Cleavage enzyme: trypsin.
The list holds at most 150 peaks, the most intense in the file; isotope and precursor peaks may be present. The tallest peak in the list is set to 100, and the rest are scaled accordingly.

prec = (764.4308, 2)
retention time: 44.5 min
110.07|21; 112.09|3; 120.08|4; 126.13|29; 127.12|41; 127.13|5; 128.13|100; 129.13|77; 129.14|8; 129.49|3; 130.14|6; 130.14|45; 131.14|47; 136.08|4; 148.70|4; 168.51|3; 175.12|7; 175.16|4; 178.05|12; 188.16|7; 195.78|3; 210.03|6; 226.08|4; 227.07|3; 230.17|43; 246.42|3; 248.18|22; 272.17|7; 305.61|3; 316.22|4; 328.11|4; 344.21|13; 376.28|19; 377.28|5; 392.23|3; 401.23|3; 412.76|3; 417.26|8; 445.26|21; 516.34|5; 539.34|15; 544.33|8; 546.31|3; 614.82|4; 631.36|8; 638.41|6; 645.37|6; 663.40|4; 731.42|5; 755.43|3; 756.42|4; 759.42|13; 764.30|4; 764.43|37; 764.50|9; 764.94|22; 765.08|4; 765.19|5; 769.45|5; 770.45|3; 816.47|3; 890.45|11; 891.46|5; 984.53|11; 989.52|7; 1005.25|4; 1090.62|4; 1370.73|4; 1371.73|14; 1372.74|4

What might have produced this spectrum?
{"[+229.1629]-NTVSQMVYK[+229.1629]": "secure"}

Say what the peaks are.
128.13: reporter ion
129.13: reporter ion
131.14: reporter ion
130.14: reporter ion
230.17: whole tag
127.12: reporter ion
764.43: precursor^2
126.13: reporter ion
764.94: precursor^2 M+1
445.26: b2
376.28: y1
539.34: y2
344.21: b1
759.42: b5
890.45: b6
984.53: y6
417.26: a2
631.36: b4
544.33: b3
129.14: reporter ion
989.52: b7
638.41: y3
130.14: reporter ion
377.28: y1 M+1
891.46: b6 M+1
127.13: reporter ion
731.42: a5
769.45: y4
516.34: a3
136.08: Y immonium
316.22: a1
770.45: y4 M+1
755.43: precursor-H2O^2

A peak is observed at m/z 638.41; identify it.
m/z 638.41 corresponds to y3, i.e. the last 3 residues (VYK), charge 1+.

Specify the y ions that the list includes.
y1, y2, y3, y4 and y6.

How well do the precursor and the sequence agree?
Using the theoretical m/z of 764.4339, one obtains an error of -4.1 ppm.

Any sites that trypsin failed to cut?
Missed sites: 0.